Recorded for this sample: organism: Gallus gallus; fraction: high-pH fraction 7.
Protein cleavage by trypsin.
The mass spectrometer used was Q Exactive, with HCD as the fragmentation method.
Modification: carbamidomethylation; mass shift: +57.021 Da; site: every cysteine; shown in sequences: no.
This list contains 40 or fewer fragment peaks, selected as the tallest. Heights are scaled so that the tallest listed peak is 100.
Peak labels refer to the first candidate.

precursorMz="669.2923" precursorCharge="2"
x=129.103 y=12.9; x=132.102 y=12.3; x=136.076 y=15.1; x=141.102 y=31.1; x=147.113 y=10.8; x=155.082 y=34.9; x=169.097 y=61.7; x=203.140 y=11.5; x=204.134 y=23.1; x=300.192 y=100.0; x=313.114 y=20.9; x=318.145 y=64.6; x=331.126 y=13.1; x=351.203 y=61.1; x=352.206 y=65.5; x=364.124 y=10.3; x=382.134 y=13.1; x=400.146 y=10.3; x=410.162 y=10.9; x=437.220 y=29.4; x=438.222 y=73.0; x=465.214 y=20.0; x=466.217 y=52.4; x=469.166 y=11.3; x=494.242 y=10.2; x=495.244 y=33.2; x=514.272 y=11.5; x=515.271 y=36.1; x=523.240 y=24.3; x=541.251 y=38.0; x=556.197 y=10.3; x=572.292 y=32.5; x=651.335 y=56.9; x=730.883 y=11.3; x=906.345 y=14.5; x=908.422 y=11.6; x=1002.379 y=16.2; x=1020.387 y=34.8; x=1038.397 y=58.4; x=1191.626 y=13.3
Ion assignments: 132.102: y_1+ +I, 203.140: y_2+ +A, 300.192: y_3+ +P, 331.126: b_4+, 1038.397: b_12+, 313.114: b_4-H2O+, 400.146: b_5-H2O+, 906.345: b_11-H2O+, 1020.387: b_12-H2O+
Top hit: EGGSSSSSTGSNPAI (prob. 90%)
PTMs: none; Elemental formula: C51H84N16O26; Error: -3.2 ppm; Bond coverage: 4 of 14; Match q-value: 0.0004; Neutral mass: 1336.570 Da; Order not fixed by the main ion series: E1-S4, S5-N12